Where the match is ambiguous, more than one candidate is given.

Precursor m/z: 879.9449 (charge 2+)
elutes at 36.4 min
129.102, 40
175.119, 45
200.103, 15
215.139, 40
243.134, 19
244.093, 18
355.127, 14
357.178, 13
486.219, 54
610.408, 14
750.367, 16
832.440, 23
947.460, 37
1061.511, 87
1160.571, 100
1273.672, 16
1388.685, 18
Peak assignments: y1 = 175.119, a2 = 215.139, b2 = 243.134, internal QD = 244.093, internal QDI = 357.178, b4 = 486.219, y13-NH3++ = 750.367, y7 = 832.440, y8 = 947.460, y9 = 1061.511, y10 = 1160.571, y11 = 1273.672, y12 = 1388.685
Peptide candidates:
- LEQDIVNDTSGHFKR [0.99]
Mods: none
Calculated mass: 1757.8697 Da
Explained intensity: 86%
Organism: Dreissena polymorpha

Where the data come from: Sample species: Dreissena polymorpha. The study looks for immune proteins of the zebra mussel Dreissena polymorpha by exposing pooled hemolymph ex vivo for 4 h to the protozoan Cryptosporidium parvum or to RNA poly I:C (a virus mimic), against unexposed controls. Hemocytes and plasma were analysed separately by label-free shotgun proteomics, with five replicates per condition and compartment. The enzyme used for digestion was trypsin. The measurements were made on Q Exactive HF.